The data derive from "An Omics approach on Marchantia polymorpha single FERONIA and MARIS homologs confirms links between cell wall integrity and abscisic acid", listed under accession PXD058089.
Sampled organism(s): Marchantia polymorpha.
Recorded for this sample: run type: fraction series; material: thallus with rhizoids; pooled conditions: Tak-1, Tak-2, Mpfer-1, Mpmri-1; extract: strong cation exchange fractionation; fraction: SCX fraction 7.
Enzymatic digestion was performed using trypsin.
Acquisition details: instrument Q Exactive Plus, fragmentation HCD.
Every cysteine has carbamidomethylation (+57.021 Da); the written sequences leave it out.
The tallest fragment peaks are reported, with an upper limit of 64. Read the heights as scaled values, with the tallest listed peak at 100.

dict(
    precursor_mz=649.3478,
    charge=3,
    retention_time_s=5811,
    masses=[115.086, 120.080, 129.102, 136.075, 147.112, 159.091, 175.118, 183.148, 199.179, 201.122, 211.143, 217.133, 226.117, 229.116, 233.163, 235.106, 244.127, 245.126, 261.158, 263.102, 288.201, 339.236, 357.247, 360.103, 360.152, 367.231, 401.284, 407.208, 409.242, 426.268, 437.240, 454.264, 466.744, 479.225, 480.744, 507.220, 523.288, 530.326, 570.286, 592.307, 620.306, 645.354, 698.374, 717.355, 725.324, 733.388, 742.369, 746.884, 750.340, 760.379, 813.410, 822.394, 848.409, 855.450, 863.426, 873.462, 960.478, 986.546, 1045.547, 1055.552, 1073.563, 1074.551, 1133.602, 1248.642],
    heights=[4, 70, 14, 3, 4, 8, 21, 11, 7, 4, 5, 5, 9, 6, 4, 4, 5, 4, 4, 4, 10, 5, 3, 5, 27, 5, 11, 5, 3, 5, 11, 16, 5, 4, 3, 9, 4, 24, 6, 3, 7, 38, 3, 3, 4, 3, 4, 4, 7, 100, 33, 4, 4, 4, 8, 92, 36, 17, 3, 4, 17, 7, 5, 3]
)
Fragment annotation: 175.12 = y1+; 288.20 = y2+; 401.28 = y3+; 530.33 = y4+; 645.35 = y5+; 760.38 = y6+; 873.46 = y7+; 437.24 = y7++; 986.55 = y8+; 1248.64 = y10+; 746.88 = y12++; 244.13 = b2+; 454.26 = b4+; 813.41 = b7+; 407.21 = b7++; 960.48 = b8+; 480.74 = b8++; 1073.56 = b9+; 742.37 = y6-H2O+; 855.45 = y7-H2O+; 226.12 = b2-H2O+; 1055.55 = b9-H2O+; 426.27 = a4+; 183.15 = PI-CO internal; 201.12 = LD-CO internal; 211.14 = PI internal; 217.13 = PF-CO internal; 229.12 = LD internal; 233.16 = FL-CO internal; 235.11 = FD-CO internal; 245.13 = PF internal; 261.16 = FL internal; 263.10 = FD internal; 339.24 = KPI internal; 360.10 = DDE internal; 360.15 = PFD internal; 507.22 = PFDF internal; 570.29 = PIPFD internal; 620.31 = PFDFL internal; 717.36 = PIPFDF internal; 733.39 = PFDFLL internal; 120.08 = imm. F
Putative peptide: DKPIPFDFLLDDELIR 99%
Formula: C91H140N20O27
Calculated mass: 1945.0197 Da
Error: +1.0 ppm
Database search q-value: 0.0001